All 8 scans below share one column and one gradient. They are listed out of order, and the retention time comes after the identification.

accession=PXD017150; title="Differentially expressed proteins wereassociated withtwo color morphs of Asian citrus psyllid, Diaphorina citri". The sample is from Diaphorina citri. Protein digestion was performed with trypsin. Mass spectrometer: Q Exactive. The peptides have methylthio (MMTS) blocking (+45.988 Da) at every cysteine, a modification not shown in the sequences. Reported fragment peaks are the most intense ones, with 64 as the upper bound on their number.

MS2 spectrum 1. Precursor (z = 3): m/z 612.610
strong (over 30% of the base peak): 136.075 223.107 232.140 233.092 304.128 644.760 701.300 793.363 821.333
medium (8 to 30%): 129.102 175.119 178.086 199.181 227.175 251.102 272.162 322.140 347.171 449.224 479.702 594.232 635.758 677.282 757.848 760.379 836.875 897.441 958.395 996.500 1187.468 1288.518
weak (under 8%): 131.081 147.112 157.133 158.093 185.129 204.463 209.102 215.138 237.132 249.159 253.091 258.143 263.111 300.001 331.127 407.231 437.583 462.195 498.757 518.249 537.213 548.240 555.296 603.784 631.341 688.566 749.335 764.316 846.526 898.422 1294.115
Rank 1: YSALITNDHGSSQDDGR [99%]
Ions assigned:
immonium Y: 136.075
int AL-CO: 157.133
y1-NH3+: 158.093
y1+: 175.119
int AL: 185.129
int LI-CO: 199.181
int IT: 215.138
a2+: 223.107
int LI: 227.175
y2+: 232.140
b2-H2O+: 233.092
b2+: 251.102
int DH: 253.091
int SAL: 272.162
b3-H2O+: 304.128
b3+: 322.140
int TND: 331.127
y3+: 347.171
y4+: 462.195
y9++: 479.702
y10++: 537.213
y11++: 594.232
b6-H2O+: 631.341
y12-H2O++: 635.758
y12++: 644.760
y6+: 677.282
y13++: 701.300
y14-NH3++: 749.335
y14++: 757.848
y7+: 764.316
y15++: 793.363
y8+: 821.333
y16++: 836.875
y9+: 958.395
y11+: 1187.468
y12+: 1288.518
Eluted at 19.4 min

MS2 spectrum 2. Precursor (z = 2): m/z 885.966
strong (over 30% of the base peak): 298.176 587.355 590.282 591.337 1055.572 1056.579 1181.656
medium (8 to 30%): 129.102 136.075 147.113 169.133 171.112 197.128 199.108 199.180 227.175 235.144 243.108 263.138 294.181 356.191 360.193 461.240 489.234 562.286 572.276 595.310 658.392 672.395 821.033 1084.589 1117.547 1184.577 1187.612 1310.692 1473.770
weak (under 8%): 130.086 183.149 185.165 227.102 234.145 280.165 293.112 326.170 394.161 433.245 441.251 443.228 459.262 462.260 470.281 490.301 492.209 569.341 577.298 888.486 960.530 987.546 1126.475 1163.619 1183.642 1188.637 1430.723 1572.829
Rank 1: TPVYEPPESLAPPVFK [99%]
Ions assigned:
y1-H2O+: 129.102
y1-NH3+: 130.086
immonium Y: 136.075
y1+: 147.113
int PV-CO: 169.133
a2+: 171.112
int PV: 197.128
b2+: 199.108
int EP: 227.102
int VY-CO: 235.144
int VY: 263.138
b3-H2O+: 280.165
int YE: 293.112
y2+: 294.181
b3+: 298.176
int PVY: 360.193
a4+: 433.245
int PPVF: 441.251
b4-H2O+: 443.228
b4+: 461.240
int PVYE: 489.234
y4+: 490.301
a5+: 562.286
b5-H2O+: 572.276
y5+: 587.355
b5+: 590.282
y11++: 591.337
int PPESLA: 595.310
y6+: 658.392
y9+: 987.546
y11+: 1181.656
b11+: 1184.577
y12+: 1310.692
y13+: 1473.770
y14+: 1572.829
Eluted at 56.3 min

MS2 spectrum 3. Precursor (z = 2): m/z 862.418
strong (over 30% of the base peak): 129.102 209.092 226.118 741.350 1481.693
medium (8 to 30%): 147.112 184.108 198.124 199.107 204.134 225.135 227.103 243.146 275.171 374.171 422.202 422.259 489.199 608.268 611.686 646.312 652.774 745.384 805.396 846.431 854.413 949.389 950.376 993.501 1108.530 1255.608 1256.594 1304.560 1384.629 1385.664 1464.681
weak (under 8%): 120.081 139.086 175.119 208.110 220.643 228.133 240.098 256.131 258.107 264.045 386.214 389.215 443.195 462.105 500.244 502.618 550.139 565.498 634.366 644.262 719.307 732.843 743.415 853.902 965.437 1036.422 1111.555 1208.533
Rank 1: NKPEFDFTVEQNAGK [99%]
Ions assigned:
immonium F: 120.081
y1-H2O+: 129.102
y1+: 147.112
int PE-CO: 199.107
y2+: 204.134
int PE-H2O: 209.092
b2-H2O+: 225.135
b2-NH3+: 226.118
int PE: 227.103
int EQ-H2O: 240.098
b2+: 243.146
int EQ: 258.107
y3+: 275.171
int PEF: 374.171
y4+: 389.215
int PEFD: 489.199
y5-NH3+: 500.244
y6+: 646.312
y13-NH3++: 732.843
y13++: 741.350
y7+: 745.384
y14++: 805.396
y8+: 846.431
precursor-NH3++: 853.902
y9+: 993.501
y10+: 1108.530
y12+: 1384.629
y13+: 1481.693
Eluted at 34.0 min

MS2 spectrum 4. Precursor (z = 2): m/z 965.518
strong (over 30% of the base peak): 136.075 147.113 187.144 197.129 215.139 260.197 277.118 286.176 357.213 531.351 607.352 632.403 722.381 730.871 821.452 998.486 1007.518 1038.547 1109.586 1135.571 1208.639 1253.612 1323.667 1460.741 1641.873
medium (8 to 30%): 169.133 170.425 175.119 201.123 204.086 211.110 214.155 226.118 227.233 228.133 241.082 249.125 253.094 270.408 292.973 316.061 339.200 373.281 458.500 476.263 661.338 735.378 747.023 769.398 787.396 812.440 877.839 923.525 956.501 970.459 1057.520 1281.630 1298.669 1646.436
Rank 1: TLAALHDVADQYTGTIIK [99%]
Ions assigned:
immonium Y: 136.075
y1+: 147.113
a2+: 187.144
b2-H2O+: 197.129
b2+: 215.139
int HD: 253.094
y2+: 260.197
b3+: 286.176
b4-H2O+: 339.200
b4+: 357.213
y3+: 373.281
y5+: 531.351
b6+: 607.352
y6+: 632.403
b7+: 722.381
y13++: 730.871
b8+: 821.452
y8+: 923.525
precursor-H2O++: 956.501
b10+: 1007.518
y9+: 1038.547
y10+: 1109.586
b11+: 1135.571
y11+: 1208.639
y12+: 1323.667
y13+: 1460.741
Eluted at 54.1 min

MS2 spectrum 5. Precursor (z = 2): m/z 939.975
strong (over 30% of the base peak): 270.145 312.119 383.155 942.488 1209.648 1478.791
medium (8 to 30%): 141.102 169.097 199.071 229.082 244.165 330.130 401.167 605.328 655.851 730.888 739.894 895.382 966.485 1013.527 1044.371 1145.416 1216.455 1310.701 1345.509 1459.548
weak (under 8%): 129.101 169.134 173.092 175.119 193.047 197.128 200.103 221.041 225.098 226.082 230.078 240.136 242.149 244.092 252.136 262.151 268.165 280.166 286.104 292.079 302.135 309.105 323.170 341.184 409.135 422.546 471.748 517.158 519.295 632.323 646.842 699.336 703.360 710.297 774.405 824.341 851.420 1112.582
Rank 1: [Acetyl]-ADTAPATPVAPAAASAETPK [99%]
Ions assigned:
y1-H2O+: 129.101
int AP-CO: 141.102
int AP: 169.097
int PV-CO: 169.134
int TA: 173.092
int PV: 197.128
b2+: 229.082
int APA: 240.136
y2+: 244.165
int TAP-H2O: 252.136
int PVA: 268.165
int TAP: 270.145
a3+: 302.135
b3-H2O+: 312.119
b3+: 330.130
int TAPA: 341.184
b4-H2O+: 383.155
b4+: 401.167
y10++: 471.748
y13++: 605.328
y6+: 632.323
y14-H2O++: 646.842
y14++: 655.851
y7+: 703.360
y16-H2O++: 730.888
y16++: 739.894
y8+: 774.405
y10+: 942.488
y11+: 1013.527
y13+: 1209.648
y14+: 1310.701
y16+: 1478.791
Eluted at 38.3 min

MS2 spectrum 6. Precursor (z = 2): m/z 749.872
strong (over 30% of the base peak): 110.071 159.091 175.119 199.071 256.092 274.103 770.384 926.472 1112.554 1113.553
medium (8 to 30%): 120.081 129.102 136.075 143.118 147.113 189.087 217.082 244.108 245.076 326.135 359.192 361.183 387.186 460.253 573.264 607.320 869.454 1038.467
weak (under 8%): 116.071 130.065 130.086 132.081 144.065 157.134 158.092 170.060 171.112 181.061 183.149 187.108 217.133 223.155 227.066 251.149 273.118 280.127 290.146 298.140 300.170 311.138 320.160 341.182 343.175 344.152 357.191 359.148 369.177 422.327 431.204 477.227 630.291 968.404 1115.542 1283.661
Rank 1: DTGLWGVYFVADR [99%]
Ions assigned:
immonium F: 120.081
immonium Y: 136.075
int GL-CO: 143.118
y1-NH3+: 158.092
immonium W: 159.091
int GL: 171.112
y1+: 175.119
a2+: 189.087
b2-H2O+: 199.071
b2+: 217.082
int WG: 244.108
b3-H2O+: 256.092
y2-NH3+: 273.118
b3+: 274.103
y2+: 290.146
int LW: 300.170
int YF: 311.138
int GVY: 320.160
y3-H2O+: 343.175
y3-NH3+: 344.152
int GLW: 357.191
a4+: 359.192
y3+: 361.183
b4-H2O+: 369.177
b4+: 387.186
y4+: 460.253
b5+: 573.264
y5+: 607.320
b6+: 630.291
y6+: 770.384
y7+: 869.454
y8+: 926.472
y9+: 1112.554
Eluted at 71.3 min

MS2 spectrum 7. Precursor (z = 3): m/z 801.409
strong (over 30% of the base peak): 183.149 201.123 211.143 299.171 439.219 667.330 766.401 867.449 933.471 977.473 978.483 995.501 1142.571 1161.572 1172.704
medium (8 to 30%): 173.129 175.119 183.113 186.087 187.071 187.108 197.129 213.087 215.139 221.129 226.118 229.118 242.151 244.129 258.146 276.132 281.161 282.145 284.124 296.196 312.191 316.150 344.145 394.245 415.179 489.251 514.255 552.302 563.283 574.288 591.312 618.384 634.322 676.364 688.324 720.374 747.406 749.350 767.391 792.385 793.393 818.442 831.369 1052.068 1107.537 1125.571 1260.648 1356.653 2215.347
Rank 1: AIKDYGVADIDVFQTVDLYEK [99%]
Ions assigned:
int TV-CO: 173.129
int TV-H2O: 183.113
int AD: 187.071
int TV: 201.123
int DI: 229.118
int KD: 244.129
y2-H2O+: 258.146
int FQ: 276.132
b3-NH3+: 296.196
int TVD: 316.150
int DID: 344.145
int ADID: 415.179
y3+: 439.219
y8-H2O++: 489.251
y4+: 552.302
y9-NH3++: 563.283
b5-NH3+: 574.288
b5+: 591.312
y5+: 667.330
b7+: 747.406
y6+: 766.401
b8+: 818.442
y7+: 867.449
b9+: 933.471
y8-NH3+: 978.483
y8+: 995.501
y9+: 1142.571
b11+: 1161.572
b12+: 1260.648
y11+: 1356.653
Eluted at 69.4 min

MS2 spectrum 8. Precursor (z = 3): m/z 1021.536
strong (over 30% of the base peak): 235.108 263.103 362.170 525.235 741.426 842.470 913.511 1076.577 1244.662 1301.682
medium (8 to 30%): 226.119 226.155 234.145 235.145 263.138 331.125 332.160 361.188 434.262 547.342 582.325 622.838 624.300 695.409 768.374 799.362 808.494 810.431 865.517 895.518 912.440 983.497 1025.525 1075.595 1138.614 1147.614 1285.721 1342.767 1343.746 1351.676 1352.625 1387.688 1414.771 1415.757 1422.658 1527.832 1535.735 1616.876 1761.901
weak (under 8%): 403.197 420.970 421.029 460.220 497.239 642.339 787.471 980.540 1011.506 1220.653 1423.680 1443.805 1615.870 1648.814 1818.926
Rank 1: DFVYVSQDPKDQLLLGPAYATPQVLER [99%]
Ions assigned:
int PQ: 226.119
int PK: 226.155
a2+: 235.108
int VY-CO: 235.145
b2+: 263.103
int VY: 263.138
int SQD: 331.125
int PAY: 332.160
b3+: 362.170
int PAYA: 403.197
a4+: 497.239
b4+: 525.235
int PKDQL: 582.325
y11++: 622.838
b5+: 624.300
y12-H2O++: 642.339
int PKDQLL: 695.409
y6+: 741.426
b13++: 768.374
y7+: 842.470
y8+: 913.511
y9+: 1076.577
y10+: 1147.614
y11+: 1244.662
y12+: 1301.682
y13+: 1414.771
b12+: 1422.658
b13+: 1535.735
b14+: 1648.814
b15+: 1761.901
b16+: 1818.926
Eluted at 68.8 min